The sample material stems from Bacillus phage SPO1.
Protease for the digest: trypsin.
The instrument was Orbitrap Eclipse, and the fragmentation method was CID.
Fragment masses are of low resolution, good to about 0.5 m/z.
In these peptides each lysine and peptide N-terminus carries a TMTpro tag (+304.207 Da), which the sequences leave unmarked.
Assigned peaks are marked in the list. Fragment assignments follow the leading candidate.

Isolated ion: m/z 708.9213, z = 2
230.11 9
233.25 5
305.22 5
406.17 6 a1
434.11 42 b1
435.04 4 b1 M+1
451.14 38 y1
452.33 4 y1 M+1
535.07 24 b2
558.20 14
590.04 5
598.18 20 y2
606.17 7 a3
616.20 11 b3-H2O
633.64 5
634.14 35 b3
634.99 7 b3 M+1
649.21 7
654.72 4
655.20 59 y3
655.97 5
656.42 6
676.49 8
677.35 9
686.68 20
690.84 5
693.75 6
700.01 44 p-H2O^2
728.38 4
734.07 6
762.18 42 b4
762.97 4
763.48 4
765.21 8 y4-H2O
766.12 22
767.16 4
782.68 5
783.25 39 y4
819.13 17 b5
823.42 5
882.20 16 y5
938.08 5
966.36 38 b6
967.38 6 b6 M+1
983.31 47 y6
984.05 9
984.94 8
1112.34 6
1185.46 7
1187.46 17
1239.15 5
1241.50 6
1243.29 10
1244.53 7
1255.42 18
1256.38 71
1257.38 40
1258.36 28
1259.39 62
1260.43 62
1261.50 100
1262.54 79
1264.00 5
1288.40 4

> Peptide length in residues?
The peptide has 7 residues.

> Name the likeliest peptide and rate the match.
1. ETVQGFK (prob. 99%)

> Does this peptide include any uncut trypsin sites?
Missed sites: 0.